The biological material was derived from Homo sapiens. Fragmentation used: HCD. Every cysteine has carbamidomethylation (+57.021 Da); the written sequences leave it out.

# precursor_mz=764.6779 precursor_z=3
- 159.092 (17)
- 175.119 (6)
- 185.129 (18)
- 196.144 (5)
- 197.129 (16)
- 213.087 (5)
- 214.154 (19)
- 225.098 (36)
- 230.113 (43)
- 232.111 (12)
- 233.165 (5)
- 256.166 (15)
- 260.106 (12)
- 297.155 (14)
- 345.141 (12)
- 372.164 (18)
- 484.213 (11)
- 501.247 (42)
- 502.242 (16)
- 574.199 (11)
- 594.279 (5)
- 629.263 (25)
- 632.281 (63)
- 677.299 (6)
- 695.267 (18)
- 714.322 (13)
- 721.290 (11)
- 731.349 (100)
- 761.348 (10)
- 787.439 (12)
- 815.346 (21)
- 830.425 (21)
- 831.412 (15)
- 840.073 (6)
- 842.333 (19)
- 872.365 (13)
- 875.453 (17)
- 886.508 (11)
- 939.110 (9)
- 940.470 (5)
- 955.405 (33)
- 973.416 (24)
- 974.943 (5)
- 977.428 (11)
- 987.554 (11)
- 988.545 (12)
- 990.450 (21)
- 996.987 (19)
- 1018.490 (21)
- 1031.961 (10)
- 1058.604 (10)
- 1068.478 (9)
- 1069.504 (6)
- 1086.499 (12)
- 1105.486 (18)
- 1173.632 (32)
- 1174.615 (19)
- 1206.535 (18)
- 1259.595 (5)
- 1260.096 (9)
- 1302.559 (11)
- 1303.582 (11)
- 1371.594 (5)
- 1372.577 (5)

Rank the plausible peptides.
SHFEQWGTLTDCVVMRDPN
Confidence: very strong

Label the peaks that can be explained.
230.113 -> y2 +PN, 345.141 -> y3 +D, 501.247 -> y4 +R, 632.281 -> y5 +M, 731.349 -> y6 +V, 830.425 -> y7 +V, 990.450 -> y8 +C, 1105.486 -> y9 +D, 1206.535 -> y10 +T, 225.098 -> b2 +SH, 372.164 -> b3 +F, 629.263 -> b5 +EQ, 815.346 -> b6 +W, 872.365 -> b7 +G, 973.416 -> b8 +T, 1086.499 -> b9 +L, 594.279 -> b10++ +T, 1302.559 -> b11 +D, 1031.961 -> b17++, 213.087 -> y2-NH3, 484.213 -> y4-NH3, 714.322 -> y6-NH3, 955.405 -> b8-H2O, 1068.478 -> b9-H2O, 232.111 -> int(CV-CO), 260.106 -> int(CV), 502.242 -> int(VMRD), 159.092 -> imm(W)

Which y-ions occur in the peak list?
y2, y3, y4, y5, y6, y7, y8, y9 and y10.

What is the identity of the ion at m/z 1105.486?
The peak at m/z 1105.486 belongs to y9, i.e. the last 9 residues (DCVVMRDPN), charge 1+.